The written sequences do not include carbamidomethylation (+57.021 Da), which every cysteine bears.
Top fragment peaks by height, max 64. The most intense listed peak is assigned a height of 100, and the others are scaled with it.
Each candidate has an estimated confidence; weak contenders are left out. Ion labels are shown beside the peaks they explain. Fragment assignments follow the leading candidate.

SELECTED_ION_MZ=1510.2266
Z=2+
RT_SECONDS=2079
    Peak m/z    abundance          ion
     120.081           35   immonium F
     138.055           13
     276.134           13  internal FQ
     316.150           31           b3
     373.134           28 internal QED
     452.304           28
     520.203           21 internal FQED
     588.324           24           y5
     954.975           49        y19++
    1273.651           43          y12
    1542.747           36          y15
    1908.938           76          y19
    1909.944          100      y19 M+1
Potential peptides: {"SDLFQEDLYPPTAGPDAALTAEEWLGGR": 0.60}

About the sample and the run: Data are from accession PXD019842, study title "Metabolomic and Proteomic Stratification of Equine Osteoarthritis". Taxon: Equus caballus. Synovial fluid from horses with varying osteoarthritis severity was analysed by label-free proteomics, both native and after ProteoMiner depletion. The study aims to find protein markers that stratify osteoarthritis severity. Sample conditions: material: synovial fluid; extract: ProteoMiner depleted. Digestion protease: trypsin. The data come from Q Exactive.